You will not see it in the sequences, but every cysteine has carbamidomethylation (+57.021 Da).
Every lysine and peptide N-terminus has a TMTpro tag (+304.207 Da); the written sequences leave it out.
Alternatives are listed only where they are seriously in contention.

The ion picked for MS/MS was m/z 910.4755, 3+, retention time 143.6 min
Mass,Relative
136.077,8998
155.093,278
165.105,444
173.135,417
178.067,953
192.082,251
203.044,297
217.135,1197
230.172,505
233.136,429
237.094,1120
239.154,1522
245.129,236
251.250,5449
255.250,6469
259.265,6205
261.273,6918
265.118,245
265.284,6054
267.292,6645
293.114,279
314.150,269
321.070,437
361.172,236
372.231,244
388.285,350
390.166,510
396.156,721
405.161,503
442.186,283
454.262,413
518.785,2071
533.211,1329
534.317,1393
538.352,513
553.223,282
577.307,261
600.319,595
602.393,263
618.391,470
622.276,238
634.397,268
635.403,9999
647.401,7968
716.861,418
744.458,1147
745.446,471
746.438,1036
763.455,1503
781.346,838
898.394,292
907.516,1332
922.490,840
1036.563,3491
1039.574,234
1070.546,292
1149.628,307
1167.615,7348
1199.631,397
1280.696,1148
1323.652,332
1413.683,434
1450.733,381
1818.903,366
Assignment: TQLPYEYYSLPFCQPSK [firm, 99%]
Modifications: only the fixed ones
Chemical formula: C115[13C]14H191N23[15N]4O35S
Calculated mass: 2728.4068 Da
Precursor mass error: -0.8 ppm
Bonds covered: 12 of 16
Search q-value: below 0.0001
Taxon: Cricetulus griseus
Observed mass: 2728.405 Da
Fragment matches:
y3: 635.403
Imm-Y: 136.077
b3: 647.401
y7: 1167.615
b6: 1036.563
y4: 763.455
b2: 534.317
b5: 907.516
internal-PF-28: 217.135
y8: 1280.696
b4: 744.458
y4-17: 746.438
y2: 538.352
internal-PYE: 390.166
internal-PFC: 405.161
y4-18: 745.446
b7: 1199.631
y6: 1070.546
internal-YE: 293.114
internal-YE-28: 265.118
internal-PF: 245.129

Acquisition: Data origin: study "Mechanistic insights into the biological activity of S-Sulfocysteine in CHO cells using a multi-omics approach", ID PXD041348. The sample was taken from Cricetulus griseus. Sample details: run type: fraction series; strain: CHO-K1 GS; material: cells; extract: tryptic peptides, high pH reversed-phase fraction; fraction: fraction 4. The protease here was trypsin. The peptides were measured on timsTOF Pro.